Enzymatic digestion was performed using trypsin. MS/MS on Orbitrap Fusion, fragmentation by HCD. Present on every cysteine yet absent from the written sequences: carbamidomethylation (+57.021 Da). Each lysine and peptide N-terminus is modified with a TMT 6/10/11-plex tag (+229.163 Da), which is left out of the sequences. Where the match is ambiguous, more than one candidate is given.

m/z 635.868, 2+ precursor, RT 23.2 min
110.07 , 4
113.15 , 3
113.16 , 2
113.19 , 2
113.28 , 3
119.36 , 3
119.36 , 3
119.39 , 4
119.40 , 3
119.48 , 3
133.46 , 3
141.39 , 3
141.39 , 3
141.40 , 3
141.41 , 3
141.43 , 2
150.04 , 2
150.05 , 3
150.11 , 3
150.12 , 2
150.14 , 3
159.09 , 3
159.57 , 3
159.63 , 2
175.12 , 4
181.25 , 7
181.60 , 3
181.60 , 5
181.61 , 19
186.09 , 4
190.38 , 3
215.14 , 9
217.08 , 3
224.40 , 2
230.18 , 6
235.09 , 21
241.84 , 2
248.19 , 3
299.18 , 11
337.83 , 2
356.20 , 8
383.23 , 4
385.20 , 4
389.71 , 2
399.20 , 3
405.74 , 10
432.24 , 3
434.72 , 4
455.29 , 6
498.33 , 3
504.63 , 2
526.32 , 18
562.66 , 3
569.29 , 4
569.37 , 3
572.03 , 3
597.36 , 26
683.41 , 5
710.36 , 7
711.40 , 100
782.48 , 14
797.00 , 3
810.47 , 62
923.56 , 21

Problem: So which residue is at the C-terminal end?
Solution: D, aspartate.

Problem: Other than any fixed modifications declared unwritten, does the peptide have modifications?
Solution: Modifications to report: none.

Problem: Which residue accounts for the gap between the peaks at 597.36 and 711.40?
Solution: The residue mass of asparagine (N) is 114.04, which matches the gap of 114.04.

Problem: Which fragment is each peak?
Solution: 235.09 y2+ +TD, 455.29 b3+ +GPA, 526.32 b4+ +A, 597.36 b5+ +A, 711.40 b6+ +N, 810.47 b7+ +V, 923.56 b8+ +I, 217.08 y2-H2O+, 498.33 a4+, 569.37 a5+, 683.41 a6+, 782.48 a7+, 186.09 int(AN), 215.14 int(IT)

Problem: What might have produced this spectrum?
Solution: GPAAANVIITD
Estimated confidence: 99%
Other possibilities: none found

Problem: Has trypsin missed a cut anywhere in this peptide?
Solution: No site was missed.